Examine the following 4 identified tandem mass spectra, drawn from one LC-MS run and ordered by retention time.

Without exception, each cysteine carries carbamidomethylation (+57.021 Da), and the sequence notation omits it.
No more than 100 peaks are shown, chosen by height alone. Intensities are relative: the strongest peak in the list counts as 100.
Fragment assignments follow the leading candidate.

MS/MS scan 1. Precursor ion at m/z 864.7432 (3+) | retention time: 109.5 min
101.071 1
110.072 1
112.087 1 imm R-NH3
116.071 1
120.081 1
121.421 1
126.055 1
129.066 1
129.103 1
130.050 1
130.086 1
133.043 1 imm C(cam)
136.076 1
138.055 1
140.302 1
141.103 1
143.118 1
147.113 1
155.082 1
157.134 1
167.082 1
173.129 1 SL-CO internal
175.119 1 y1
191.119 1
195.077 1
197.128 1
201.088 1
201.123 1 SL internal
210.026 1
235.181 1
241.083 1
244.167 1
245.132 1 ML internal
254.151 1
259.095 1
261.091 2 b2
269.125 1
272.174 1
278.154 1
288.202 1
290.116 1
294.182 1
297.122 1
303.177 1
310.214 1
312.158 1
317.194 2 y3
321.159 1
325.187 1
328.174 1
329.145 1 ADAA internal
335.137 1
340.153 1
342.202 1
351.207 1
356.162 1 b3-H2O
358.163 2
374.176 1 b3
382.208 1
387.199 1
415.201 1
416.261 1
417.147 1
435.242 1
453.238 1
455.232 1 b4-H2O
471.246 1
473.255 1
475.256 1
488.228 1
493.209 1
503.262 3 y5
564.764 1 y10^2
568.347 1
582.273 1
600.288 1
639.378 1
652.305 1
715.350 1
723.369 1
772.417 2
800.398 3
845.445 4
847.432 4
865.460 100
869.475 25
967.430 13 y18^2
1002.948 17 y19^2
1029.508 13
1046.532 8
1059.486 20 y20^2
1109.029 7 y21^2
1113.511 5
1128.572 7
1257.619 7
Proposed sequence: EMLVLASSCSPSSLPCRPDADAAR as its M+2 isotope
Reliability: 90%
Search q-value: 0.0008

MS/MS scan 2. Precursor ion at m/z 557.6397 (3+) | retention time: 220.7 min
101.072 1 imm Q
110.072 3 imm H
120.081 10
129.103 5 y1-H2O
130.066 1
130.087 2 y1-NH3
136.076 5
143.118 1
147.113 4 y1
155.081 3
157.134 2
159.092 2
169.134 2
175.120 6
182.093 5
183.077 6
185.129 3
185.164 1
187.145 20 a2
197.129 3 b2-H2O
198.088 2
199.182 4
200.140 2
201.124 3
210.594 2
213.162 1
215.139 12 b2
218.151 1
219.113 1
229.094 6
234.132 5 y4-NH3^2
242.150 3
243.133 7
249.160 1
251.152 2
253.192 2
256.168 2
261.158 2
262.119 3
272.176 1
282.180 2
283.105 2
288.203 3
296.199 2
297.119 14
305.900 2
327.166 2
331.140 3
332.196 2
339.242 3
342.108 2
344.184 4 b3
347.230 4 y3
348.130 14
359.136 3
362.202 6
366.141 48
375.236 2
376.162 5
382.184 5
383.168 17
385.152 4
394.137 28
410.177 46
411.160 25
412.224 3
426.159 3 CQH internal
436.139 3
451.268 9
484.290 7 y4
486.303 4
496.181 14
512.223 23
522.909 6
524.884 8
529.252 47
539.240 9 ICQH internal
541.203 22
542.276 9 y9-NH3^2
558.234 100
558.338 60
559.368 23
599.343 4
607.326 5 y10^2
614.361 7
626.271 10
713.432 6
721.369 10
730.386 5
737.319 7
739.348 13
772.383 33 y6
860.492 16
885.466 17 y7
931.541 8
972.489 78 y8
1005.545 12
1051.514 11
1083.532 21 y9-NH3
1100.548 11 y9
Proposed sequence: TLEILQSICQHLSK as its M+1 isotope
Reliability: 99%
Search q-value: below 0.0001

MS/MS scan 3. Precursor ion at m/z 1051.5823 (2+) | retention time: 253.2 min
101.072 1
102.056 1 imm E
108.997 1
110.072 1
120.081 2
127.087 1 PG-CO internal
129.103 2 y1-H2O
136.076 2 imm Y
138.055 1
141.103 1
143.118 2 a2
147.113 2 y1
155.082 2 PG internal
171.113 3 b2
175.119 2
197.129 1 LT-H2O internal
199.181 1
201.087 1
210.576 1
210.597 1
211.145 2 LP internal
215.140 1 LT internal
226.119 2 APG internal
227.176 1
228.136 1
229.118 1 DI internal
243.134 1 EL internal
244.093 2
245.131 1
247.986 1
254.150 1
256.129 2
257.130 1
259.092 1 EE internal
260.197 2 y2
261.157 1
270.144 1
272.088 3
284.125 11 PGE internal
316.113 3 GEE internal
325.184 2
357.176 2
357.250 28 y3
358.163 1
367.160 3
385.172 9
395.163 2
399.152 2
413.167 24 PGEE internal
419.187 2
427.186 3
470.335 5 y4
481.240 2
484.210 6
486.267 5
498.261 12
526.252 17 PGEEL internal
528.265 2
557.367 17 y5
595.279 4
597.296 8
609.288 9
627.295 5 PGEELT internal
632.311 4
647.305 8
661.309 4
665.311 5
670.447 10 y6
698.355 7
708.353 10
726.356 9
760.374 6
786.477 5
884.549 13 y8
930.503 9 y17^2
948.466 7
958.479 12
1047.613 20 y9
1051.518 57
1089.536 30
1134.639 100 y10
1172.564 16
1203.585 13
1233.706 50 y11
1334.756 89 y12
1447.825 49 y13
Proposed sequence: AVAPGEELTVSYVDISLPLK as its M+1 isotope
Reliability: 99%
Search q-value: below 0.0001

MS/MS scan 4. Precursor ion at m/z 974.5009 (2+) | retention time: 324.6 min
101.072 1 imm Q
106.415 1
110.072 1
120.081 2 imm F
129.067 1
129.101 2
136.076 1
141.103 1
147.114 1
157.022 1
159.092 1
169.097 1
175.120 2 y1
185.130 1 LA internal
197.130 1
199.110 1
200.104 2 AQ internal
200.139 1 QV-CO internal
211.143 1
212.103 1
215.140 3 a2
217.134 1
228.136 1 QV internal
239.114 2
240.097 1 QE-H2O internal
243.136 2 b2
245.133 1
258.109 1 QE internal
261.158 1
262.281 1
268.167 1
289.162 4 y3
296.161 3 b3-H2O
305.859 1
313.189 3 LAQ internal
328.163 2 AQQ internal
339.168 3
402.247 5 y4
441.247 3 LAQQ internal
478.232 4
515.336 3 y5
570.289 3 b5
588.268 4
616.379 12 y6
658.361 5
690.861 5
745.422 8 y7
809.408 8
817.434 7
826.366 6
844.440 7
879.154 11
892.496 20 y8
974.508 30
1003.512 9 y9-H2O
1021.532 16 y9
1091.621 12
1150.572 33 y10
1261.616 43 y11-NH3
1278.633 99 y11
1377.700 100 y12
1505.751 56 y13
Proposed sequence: ELAQQVQEEFETLLGGR as its M+1 isotope
Reliability: 99%
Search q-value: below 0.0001

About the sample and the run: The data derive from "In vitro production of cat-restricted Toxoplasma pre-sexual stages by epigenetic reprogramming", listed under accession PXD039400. Species in the dataset: Homo sapiens and Toxoplasma gondii RH. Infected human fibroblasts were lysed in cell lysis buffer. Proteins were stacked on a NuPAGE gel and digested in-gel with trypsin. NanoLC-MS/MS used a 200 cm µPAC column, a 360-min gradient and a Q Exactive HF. Experimental condition: strain: RH AP2XII-1 mAID / AP2XI-2 mAID; material: infected human foreskin fibroblast cells; genotype: AP2XII-1 and AP2XI-2 conditional double knockdown (auxin-inducible degron); treatment: indole-3-acetic acid (AP2 depletion); time: 48 h; medium: DMEM with 10% fetal bovine serum. The peptides result from digestion with trypsin. Run on Q Exactive HF.